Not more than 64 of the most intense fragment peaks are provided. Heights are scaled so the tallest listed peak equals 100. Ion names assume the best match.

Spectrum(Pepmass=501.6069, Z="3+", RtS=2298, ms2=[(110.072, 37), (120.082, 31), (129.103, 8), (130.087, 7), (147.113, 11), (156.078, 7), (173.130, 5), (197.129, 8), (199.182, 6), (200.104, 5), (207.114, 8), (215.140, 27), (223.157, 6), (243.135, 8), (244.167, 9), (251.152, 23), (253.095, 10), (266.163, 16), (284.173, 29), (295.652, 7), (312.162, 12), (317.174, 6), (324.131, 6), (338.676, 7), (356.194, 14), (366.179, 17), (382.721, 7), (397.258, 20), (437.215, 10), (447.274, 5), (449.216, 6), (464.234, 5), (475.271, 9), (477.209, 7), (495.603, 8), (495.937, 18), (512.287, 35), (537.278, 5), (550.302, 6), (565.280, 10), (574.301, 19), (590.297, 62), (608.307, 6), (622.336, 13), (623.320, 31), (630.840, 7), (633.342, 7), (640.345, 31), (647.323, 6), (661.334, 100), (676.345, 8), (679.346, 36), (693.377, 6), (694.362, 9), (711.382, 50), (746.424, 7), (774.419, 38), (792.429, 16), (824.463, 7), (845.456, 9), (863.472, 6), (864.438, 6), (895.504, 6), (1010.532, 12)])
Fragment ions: y1 (147.113); y2 (284.173); y3 (397.258); y4 (512.287); y5 (640.345); y6 (711.382); y6 2+ (356.194); y7 (824.463); y8 (895.504); y9 (1010.532); y10 2+ (574.301); y11 2+ (630.840); b2 (243.135); b5 (608.307); b6 (679.346); b7 (792.429); b8 (863.472); y1-H2O (129.103); y1-NH3 (130.087); y2-H2O (266.163); y5-H2O (622.336); y5-NH3 (623.320); y5-NH3 2+ (312.162); y6-H2O (693.377); y6-NH3 (694.362); b4-H2O (475.271); b5-H2O (590.297); b5-H2O 2+ (295.652); b6-H2O (661.334); b7-H2O (774.419); b8-H2O (845.456); a2 (215.140); parent-H2O 3+ (495.603); int. AQ (200.104); int. LH-CO (223.157); int. LH (251.152); int. HD (253.095); int. HDA (324.131); int. LHD (366.179); int. LHDA (437.215); imm H (110.072)
Sequence: Q[Deamidated]LLHDALAQDLHK
Probability correct: 0.99
Modifications: deamidation on Q1
Molecular formula: C66H107N19O21
Theoretical neutral mass: 1501.7889 Da
Error: +6.6 ppm
Explained intensity: 81%
From protein: Aldehyde dehydrogenase family 3 member B1 (ALDH3B1, P43353)
Protein's organism: Homo sapiens
Stretches of unproven order: Q1-L2

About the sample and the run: The sample was prepared from Homo sapiens. The proteins had been digested by trypsin. The spectra were recorded with HCD fragmentation.